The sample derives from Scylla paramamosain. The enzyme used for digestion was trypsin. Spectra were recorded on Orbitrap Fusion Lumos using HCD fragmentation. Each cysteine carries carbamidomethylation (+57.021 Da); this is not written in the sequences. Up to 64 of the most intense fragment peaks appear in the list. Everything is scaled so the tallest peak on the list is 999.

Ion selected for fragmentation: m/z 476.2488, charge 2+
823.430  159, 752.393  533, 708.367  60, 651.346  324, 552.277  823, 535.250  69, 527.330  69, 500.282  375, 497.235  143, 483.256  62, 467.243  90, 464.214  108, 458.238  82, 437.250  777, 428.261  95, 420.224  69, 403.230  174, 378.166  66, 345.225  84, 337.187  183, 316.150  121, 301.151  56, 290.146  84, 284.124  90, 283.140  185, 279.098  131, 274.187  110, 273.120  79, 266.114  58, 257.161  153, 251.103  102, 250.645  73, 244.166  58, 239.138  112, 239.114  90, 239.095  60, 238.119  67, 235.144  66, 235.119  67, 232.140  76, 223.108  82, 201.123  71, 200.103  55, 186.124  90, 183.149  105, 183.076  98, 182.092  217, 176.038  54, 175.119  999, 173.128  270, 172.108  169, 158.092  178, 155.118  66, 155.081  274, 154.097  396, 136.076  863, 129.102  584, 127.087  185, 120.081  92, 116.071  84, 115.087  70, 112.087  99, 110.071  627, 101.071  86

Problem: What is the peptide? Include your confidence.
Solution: QATVDYVR
Est. probability: 99%
Also possible: none

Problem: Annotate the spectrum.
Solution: y1 at 175.119 | Imm-Y at 136.076 | y4 at 552.277 | y3 at 437.250 | y6 at 752.393 | y5 at 651.346 | int TV-CO at 173.128 | b2-H2O at 182.092 | b3-H2O at 283.140 | y1-NH3 at 158.092 | a2 at 172.108 | y7 at 823.430 | y2-NH3 at 257.161 | b5-H2O at 497.235 | int DY at 279.098 | int TVD at 316.150 | y2 at 274.187 | int DY-CO at 251.103 | Imm-R-NH3 at 112.087 | b2-NH3 at 183.076 | parent-H2O^2 at 467.243 | b3-NH3 at 284.124 | a1 at 101.071 | int TV at 201.123 | y3-NH3 at 420.224 | y4-NH3 at 535.250 | int VDY at 378.166 | b3 at 301.151 | b2 at 200.103

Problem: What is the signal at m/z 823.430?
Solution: m/z 823.430: y7, the last 7 residues (ATVDYVR), charge 1+.